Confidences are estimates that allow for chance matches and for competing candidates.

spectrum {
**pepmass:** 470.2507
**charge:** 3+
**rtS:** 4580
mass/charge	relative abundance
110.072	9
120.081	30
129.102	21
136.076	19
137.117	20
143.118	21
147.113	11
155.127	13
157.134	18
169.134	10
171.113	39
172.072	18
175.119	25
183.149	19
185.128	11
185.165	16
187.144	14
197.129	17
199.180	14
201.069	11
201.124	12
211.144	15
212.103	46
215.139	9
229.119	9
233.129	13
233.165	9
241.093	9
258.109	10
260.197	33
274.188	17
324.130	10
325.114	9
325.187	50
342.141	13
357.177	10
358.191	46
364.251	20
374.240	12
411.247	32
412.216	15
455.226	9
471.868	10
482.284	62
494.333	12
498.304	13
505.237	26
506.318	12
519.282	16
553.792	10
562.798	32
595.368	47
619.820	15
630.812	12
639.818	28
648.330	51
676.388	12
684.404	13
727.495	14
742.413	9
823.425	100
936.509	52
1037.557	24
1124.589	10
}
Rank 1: IGNSTLC[+125.0477]IAHVR, 0.99
Chemical formula: C60H101N19O18S
Theoretical neutral mass: 1407.7293 Da
Share of listed intensity explained: 52%
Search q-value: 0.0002
From protein: LD21269p (Dmel\CG7182, Q9VSI1)
Protein positions: 9-20
Neutral mass: 1407.730 Da
Order taken from the database: none
Ion assignments: imm H at 110.072; a2 at 143.118; internal IA-CO at 157.134; b2 at 171.113; internal GN at 172.072; y1 at 175.119; internal IA at 185.128; internal TL-CO at 187.144; internal TL-H2O at 197.129; internal TL at 215.139; y2 at 274.188; y3 at 411.247; y6++ at 412.216; b5-H2O at 455.226; y4 at 482.284; y8++ at 519.282; y9-H2O++ at 553.792; y9++ at 562.798; y5 at 595.368; y10++ at 619.820; y11-NH3++ at 639.818; y11++ at 648.330; y6 at 823.425; y7 at 936.509; y8 at 1037.557; y9 at 1124.589

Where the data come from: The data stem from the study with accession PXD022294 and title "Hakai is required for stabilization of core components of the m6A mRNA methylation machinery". The sample material stems from Drosophila melanogaster. Experimental condition: strain: S2R+; material: cells; silac mix: Hakai knockdown (heavy) vs lacZ control knockdown (light), forward. enzyme=trypsin. Instrument and fragmentation method: Q Exactive Plus, HCD.